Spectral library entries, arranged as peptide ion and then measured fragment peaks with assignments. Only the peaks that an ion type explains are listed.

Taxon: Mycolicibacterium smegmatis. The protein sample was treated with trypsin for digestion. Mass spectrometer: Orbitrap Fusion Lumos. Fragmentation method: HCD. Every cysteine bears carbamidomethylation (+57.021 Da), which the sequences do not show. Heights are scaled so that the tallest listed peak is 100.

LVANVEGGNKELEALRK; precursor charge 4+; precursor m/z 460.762
* m/z=185.164, relInt=92, label=a2
* m/z=213.159, relInt=21, label=b2
* m/z=285.154, relInt=20, label=internal VAN
* m/z=487.333, relInt=23, label=y4
* m/z=607.844, relInt=100, label=y11++
* m/z=672.365, relInt=66, label=y12++
* m/z=721.899, relInt=38, label=y13++
* m/z=722.400, relInt=46, label=y13++ M+1
* m/z=729.459, relInt=27, label=y6
* m/z=778.920, relInt=18, label=y14++
* m/z=858.502, relInt=24, label=y7
* m/z=986.600, relInt=5, label=y8
Reliability: 0.99

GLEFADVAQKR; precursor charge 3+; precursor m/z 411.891
* m/z=120.080, relInt=24, label=imm. F
* m/z=143.117, relInt=100, label=a2
* m/z=171.112, relInt=22, label=b2
* m/z=175.118, relInt=16, label=y1
* m/z=301.191, relInt=17, label=y5++
* m/z=358.705, relInt=15, label=y6++
* m/z=394.223, relInt=26, label=y7++
* m/z=431.271, relInt=14, label=y3
* m/z=467.757, relInt=12, label=y8++
* m/z=485.281, relInt=5, label=y4-NH3
* m/z=502.307, relInt=53, label=y4
* m/z=523.272, relInt=15, label=y9-H2O++
* m/z=601.375, relInt=31, label=y5
* m/z=699.375, relInt=3, label=y6-NH3
* m/z=716.401, relInt=35, label=y6
* m/z=770.414, relInt=2, label=y7-NH3
* m/z=787.437, relInt=29, label=y7
Reliability: 0.99

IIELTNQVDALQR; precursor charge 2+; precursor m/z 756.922
* m/z=199.179, relInt=100, label=a2
* m/z=227.174, relInt=64, label=b2
* m/z=356.216, relInt=62, label=b3
* m/z=602.323, relInt=55, label=y5
* m/z=701.393, relInt=74, label=y6
* m/z=829.449, relInt=42, label=y7
* m/z=1044.537, relInt=69, label=y9
* m/z=1157.629, relInt=39, label=y10
Reliability: 0.99

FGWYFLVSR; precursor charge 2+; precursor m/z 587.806
* m/z=120.080, relInt=32, label=imm. F
* m/z=136.075, relInt=15, label=imm. Y
* m/z=159.091, relInt=99, label=imm. W
* m/z=205.097, relInt=8, label=b2
* m/z=244.107, relInt=14, label=internal GW
* m/z=262.150, relInt=11, label=y2
* m/z=361.219, relInt=13, label=y3
* m/z=391.175, relInt=26, label=b3
* m/z=474.302, relInt=26, label=y4
* m/z=477.247, relInt=8, label=y7-NH3++
* m/z=621.369, relInt=100, label=y5
* m/z=784.431, relInt=73, label=y6
* m/z=970.505, relInt=14, label=y7
* m/z=1027.530, relInt=24, label=y8
Reliability: 0.99

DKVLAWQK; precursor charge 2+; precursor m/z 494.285
* m/z=129.102, relInt=100, label=y1-H2O
* m/z=130.086, relInt=12, label=y1-NH3
* m/z=147.112, relInt=24, label=y1
* m/z=159.091, relInt=15, label=imm. W
* m/z=226.118, relInt=59, label=b2-H2O
* m/z=244.128, relInt=47, label=b2
* m/z=258.143, relInt=14, label=y2-NH3
* m/z=275.170, relInt=20, label=y2
* m/z=315.143, relInt=11, label=internal WQ
* m/z=325.186, relInt=25, label=b3-H2O
* m/z=343.197, relInt=45, label=b3
* m/z=371.206, relInt=8, label=internal LAW
* m/z=386.179, relInt=9, label=internal AWQ
* m/z=436.770, relInt=15, label=y7++
* m/z=461.248, relInt=33, label=y3
* m/z=485.279, relInt=9, label=precursor-H2O++
* m/z=485.772, relInt=15, label=precursor-NH3++
* m/z=527.319, relInt=6, label=b5
* m/z=532.286, relInt=42, label=y4
* m/z=645.369, relInt=89, label=y5
* m/z=713.400, relInt=7, label=b6
* m/z=727.414, relInt=7, label=y6-NH3
* m/z=744.437, relInt=78, label=y6
Reliability: 0.99

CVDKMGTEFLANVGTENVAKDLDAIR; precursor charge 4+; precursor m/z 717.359
* m/z=175.118, relInt=10, label=y1
* m/z=186.087, relInt=8, label=internal AN
* m/z=232.110, relInt=15, label=a2
* m/z=260.105, relInt=8, label=b2
* m/z=359.239, relInt=15, label=y3
* m/z=452.188, relInt=8, label=b8-H2O++
* m/z=461.193, relInt=14, label=b8++
* m/z=525.722, relInt=9, label=b9-H2O++
* m/z=534.725, relInt=20, label=b9++
* m/z=557.814, relInt=11, label=y10++
* m/z=587.353, relInt=12, label=y5
* m/z=672.853, relInt=9, label=y12++
* m/z=692.857, relInt=8, label=y13-NH3++
* m/z=701.367, relInt=100, label=y13++
* m/z=750.902, relInt=21, label=y14++
* m/z=807.923, relInt=49, label=y15++
* m/z=834.929, relInt=19, label=y16-NH3++
* m/z=843.441, relInt=72, label=y16++
* m/z=901.505, relInt=39, label=y8
* m/z=903.366, relInt=13, label=b8-H2O
* m/z=921.378, relInt=25, label=b8
* m/z=1050.427, relInt=9, label=b9-H2O
* m/z=1068.448, relInt=19, label=b9
Reliability: 0.99